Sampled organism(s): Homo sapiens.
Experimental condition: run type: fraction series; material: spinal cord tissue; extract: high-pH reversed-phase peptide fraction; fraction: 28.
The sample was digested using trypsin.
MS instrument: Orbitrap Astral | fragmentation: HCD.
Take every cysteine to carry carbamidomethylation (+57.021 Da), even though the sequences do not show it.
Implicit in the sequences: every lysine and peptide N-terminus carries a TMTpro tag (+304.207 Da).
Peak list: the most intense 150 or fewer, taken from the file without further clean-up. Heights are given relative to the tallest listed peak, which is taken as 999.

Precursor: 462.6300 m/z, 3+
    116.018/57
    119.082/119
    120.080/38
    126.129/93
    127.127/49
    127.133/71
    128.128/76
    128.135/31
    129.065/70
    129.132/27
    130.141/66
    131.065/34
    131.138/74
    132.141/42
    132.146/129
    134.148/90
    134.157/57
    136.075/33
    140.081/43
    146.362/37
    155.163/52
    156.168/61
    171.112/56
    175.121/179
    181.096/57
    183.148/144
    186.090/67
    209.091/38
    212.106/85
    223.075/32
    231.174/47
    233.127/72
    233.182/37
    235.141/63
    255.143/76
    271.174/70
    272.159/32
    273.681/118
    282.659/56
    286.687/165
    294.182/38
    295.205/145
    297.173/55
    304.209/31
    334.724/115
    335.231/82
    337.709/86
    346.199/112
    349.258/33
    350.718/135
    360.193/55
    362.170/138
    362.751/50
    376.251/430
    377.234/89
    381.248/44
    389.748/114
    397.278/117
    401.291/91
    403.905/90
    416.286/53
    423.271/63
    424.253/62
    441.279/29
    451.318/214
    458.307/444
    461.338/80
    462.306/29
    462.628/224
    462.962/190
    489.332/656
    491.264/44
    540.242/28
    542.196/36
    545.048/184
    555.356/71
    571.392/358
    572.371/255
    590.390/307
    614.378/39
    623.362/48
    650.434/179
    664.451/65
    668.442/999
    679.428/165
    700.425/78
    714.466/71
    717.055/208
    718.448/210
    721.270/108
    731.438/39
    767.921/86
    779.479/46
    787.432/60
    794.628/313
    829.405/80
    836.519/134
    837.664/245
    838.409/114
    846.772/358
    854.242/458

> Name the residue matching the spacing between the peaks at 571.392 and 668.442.
Peak-to-peak difference 97.050; matches proline (P), residue mass 97.053.

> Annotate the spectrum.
{"175.12": "y1 +R", "401.29": "y3 +LL", "458.31": "y4 +G", "571.39": "y5 +L", "668.44": "y6 +P", "334.72": "y6^2", "376.25": "b1 +A", "489.33": "b2 +L", "590.39": "b3 +T", "718.45": "b4 +Q", "271.17": "y2-NH3", "441.28": "y4-NH3", "779.48": "y7-NH3", "572.37": "b3-H2O", "700.43": "b4-H2O", "462.63": "precursor^3", "381.25": "internal PLGL", "397.28": "internal LGLL", "126.13": "reporter", "127.13": "reporter", "127.13": "reporter", "128.13": "reporter", "128.14": "reporter", "129.13": "reporter", "130.14": "reporter", "131.14": "reporter", "132.14": "reporter", "132.15": "reporter", "134.15": "reporter", "134.16": "reporter", "462.96": "precursor^3+i"}

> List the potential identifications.
ALTQPLGLLR (prob. 0.99)

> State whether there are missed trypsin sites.
No missed cleavages.

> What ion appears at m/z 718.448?
That's b4 at m/z 718.448, in other words the first 4 residues (ALTQ), charge 1+.